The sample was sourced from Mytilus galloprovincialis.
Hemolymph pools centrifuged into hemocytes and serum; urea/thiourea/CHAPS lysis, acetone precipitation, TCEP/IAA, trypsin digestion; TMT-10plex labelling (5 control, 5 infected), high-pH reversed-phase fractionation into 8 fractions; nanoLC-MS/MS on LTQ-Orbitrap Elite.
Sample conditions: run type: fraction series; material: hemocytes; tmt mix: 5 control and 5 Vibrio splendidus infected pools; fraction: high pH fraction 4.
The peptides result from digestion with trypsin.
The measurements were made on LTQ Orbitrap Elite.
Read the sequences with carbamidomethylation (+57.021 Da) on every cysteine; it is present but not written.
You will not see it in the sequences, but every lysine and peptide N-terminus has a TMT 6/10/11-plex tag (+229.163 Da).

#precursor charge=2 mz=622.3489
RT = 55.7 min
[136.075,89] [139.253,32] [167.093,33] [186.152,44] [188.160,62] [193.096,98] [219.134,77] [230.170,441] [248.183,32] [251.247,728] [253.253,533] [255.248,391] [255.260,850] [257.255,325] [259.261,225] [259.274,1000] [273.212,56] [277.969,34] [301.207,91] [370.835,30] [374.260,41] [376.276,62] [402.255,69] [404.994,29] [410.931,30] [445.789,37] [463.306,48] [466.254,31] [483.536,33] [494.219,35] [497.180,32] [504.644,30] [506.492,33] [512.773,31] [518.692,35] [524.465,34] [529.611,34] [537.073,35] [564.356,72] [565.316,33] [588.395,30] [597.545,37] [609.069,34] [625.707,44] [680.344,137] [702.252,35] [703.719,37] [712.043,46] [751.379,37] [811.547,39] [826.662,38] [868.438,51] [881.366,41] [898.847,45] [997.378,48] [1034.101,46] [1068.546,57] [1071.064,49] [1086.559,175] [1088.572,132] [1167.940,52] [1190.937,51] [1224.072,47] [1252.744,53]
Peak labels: 376.276 y(1) +K | 463.306 y(2) +S | 564.356 y(3) +T | 301.207 b(1) +A | 402.255 b(2) +T | 565.316 b(3) +Y | 680.344 b(4) +D | 273.212 a(1) | 374.260 a(2) | 136.075 imm Y | 230.170 tag ion
Ranking:
1. ATYDTSK - 0.80
2. anything else - 0.20